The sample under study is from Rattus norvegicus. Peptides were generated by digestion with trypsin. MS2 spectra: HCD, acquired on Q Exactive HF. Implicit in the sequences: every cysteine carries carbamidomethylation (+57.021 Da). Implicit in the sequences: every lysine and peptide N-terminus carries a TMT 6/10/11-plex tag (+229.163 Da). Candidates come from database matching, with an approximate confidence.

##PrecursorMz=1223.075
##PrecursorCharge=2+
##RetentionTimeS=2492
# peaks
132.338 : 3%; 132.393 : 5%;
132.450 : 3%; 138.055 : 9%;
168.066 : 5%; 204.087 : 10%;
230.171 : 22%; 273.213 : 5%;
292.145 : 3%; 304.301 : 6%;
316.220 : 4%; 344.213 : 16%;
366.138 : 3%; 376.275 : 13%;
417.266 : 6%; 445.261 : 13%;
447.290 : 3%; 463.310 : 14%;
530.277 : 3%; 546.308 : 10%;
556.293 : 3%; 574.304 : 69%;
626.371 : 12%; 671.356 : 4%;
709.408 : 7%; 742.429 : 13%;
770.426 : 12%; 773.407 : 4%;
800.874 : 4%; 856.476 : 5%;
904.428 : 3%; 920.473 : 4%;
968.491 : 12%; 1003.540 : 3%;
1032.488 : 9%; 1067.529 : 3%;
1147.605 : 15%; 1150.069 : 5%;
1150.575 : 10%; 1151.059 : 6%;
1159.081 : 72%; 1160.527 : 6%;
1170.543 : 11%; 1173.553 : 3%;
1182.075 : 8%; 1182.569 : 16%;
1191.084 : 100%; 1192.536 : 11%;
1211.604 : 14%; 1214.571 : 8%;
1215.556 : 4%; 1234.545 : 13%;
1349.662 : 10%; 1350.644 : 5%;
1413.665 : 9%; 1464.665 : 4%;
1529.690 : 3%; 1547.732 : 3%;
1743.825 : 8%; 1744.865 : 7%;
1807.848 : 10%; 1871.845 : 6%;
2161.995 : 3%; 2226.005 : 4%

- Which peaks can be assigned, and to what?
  {"whole tag": 230.171, "a_1": 316.220, "b_1": 344.213, "y_1": 376.275, "a_2": 417.266, "b_2": 445.261, "y_2": 463.310, "a_3": 546.308, "b_3-H2O": 556.293, "b_3": 574.304, "y_3": 626.371, "b_4": 671.356, "y_4-CH4SO": 709.408, "a_5": 742.429, "b_5": 770.426, "y_4": 773.407, "y_5-CH4SO": 856.476, "y_5": 920.473, "b_7-CH4SO": 968.491, "y_6-CH4SO": 1003.540, "b_7": 1032.488, "y_8-CH4SO": 1147.605, "b_9-CH4SO": 1170.543, "y_8": 1211.604, "b_9": 1234.545, "y_10-CH4SO": 1349.662, "y_10": 1413.665, "y_14-CH4SO": 1807.848, "y_14": 1871.845}

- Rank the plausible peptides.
  1. NTEPVM(ox)DSDGSFFM(ox)YSK, 99%

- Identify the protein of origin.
  Ig gamma-2B chain C region (Igh-1a, P20761), residues 279 to 295 (shared; other genes: 2).

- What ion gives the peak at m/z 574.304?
  Identity of m/z 574.304: b_3 - the first 3 residues (NTE), charge 1+.

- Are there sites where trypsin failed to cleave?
  The peptide contains none.